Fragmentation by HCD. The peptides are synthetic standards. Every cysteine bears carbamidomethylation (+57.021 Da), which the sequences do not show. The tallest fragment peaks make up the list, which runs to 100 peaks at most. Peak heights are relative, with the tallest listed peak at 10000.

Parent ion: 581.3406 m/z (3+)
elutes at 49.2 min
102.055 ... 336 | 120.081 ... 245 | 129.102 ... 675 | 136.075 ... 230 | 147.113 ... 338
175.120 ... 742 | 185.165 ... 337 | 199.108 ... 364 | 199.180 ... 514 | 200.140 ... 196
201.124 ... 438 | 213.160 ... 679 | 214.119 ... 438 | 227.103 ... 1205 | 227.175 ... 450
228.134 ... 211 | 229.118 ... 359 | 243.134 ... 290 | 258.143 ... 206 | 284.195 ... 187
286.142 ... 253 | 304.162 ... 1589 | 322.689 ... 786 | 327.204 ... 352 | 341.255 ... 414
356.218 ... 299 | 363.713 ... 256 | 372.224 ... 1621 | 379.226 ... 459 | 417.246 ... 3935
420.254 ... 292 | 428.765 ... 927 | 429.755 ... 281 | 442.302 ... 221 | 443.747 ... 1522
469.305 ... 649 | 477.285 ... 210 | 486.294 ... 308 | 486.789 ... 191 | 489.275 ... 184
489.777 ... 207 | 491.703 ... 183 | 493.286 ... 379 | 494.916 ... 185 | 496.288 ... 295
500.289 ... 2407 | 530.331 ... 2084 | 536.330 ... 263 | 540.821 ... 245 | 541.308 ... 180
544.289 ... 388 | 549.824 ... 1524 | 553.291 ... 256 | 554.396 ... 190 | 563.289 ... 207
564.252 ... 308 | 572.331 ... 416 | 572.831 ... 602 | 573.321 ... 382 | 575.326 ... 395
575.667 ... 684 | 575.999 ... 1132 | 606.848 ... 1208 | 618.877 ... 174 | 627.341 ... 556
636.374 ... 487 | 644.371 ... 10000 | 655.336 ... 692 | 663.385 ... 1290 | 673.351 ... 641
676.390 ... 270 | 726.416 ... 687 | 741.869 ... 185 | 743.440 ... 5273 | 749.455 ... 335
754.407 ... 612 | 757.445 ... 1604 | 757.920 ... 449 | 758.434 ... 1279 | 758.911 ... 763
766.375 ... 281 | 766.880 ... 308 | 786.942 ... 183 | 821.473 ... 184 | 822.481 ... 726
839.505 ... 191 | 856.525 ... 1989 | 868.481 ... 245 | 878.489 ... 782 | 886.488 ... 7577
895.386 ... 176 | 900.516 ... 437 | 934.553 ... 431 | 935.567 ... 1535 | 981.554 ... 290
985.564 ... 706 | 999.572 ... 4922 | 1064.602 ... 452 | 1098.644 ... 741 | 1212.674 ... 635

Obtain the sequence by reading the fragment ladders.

The precursor has m/z 581.3406 and charge 3+, which gives a neutral mass of 1741.000 Da.

The y ladder begins at 19.018 (water plus a proton) and is read from the C-terminus:
y1 175.120: +156.102 = R
y2 304.162: +129.042 = E
y3 417.246: +113.084 = L/I
y4 530.331: +113.085 = L/I
y6 743.440: +213.109 = tentatively G + R, or N + V, order unknown
y7 856.525: +113.085 = L/I
y8 985.564: +129.039 = E
Remaining mass between the last y ion and MH+: 756.44 = a stretch of undetermined residues

Series: b; read from: N-terminus; start: a proton (1.007):
b(n) 341.255: +340.248 = a stretch of undetermined residues
b(n) 442.302: +101.047 = T
b(n) 757.445: +315.143 = a stretch of undetermined residues
b(n) 886.488: +129.043 = E
b(n) 999.572: +113.084 = L/I
b(n) 1098.644: +99.072 = V
b(n) 1212.674: +114.030 = N

Result: <gap 340.248>T<gap 315.143>ELVNLLER, incomplete where a mass is shown. Mass does not tell L from I, so L stands for either.

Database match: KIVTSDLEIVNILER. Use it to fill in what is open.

The gap of 340.248 is KIV, calculated 340.247.
The gap of 315.143 is SDL, calculated 315.143.
Its calculated mass is 1740.999 Da, and the precursor gives 1741.000.

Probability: 0.99
Ion assignments: 886.488 is b8 | 743.440 is y6 | 999.572 is b9 | 417.246 is y3 | 500.289 is b9^2 | 530.331 is y4 | 856.525 is y7 | 372.224 is y6^2 | 757.445 is b7 | 304.162 is y2 | 549.824 is b10^2 | 443.747 is b8^2 | 663.385 is b12^2 | 606.848 is b11^2 | 575.999 is precursor-17^3 M+1 | 428.765 is y7^2 | 175.120 is y1 | 1098.644 is b10 | 985.564 is y8 | 726.416 is y6-17 | 575.667 is precursor-17^3 | 213.160 is internal-IV | 1212.674 is b11 | 627.341 is b6-17 | 199.180 is internal-IL-28 | 379.226 is b7^2 | 227.175 is internal-IL | 201.124 is internal-VT | 214.119 is internal-VN | 341.255 is b3 | 493.286 is y8^2 | 229.118 is internal-DL | 327.204 is internal-IVN | 185.165 is internal-IV-28 | 102.055 is Imm-E | 356.218 is internal-LEI | 420.254 is y7-17^2 | 243.134 is internal-LE | 981.554 is b9-18 | 363.713 is y6-17^2 | 540.821 is b10-18^2 | 868.481 is b8-18 | 442.302 is b4 | 228.134 is internal-NI | 200.140 is internal-NI-28 | 839.505 is y7-17 | 541.308 is b10-17^2